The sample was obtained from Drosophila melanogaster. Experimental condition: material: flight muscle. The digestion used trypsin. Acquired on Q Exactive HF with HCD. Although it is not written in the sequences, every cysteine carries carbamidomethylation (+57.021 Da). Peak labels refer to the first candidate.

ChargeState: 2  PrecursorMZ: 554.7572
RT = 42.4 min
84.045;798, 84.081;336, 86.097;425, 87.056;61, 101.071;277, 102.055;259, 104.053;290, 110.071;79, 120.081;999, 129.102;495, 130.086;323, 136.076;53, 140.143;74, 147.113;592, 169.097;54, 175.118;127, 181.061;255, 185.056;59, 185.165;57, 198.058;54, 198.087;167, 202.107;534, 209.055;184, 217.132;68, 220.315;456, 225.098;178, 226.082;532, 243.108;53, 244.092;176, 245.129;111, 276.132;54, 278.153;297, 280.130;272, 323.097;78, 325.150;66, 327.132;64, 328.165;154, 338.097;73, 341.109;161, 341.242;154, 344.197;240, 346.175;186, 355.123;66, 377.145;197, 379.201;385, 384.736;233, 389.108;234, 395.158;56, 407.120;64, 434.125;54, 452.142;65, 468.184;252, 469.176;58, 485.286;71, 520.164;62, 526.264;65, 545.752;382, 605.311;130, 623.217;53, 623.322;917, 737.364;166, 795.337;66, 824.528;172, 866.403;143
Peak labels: 147.113 y1; 278.153 y2; 379.201 y3; 526.264 y4; 623.322 y5; 737.364 y6; 866.403 y7; 243.108 b2; 129.102 y1-H2O; 130.086 y1-NH3; 605.311 y5-H2O; 225.098 b2-H2O; 226.082 b2-NH3; 355.123 b3-NH3; 468.184 b4-H2O; 101.071 a1; 545.752 parent-H2O++; 217.132 PF-CO internal; 244.092 NE internal; 245.129 PF internal; 328.165 PFT-H2O internal; 346.175 PFT internal; 84.045 imm E-H2O; 84.081 imm K-NH3; 87.056 imm N; 102.055 imm E; 104.053 imm M; 120.081 imm F
Candidate: QNENPFTMK
Conf.: 0.99
Next best: none found
Elemental formula: C47H73N13O16S | Monoisotopic mass: 1107.5019 Da | Matched intensity: 63% | Neutral mass: 1107.500 Da | Stretches of unproven order: Q1-N2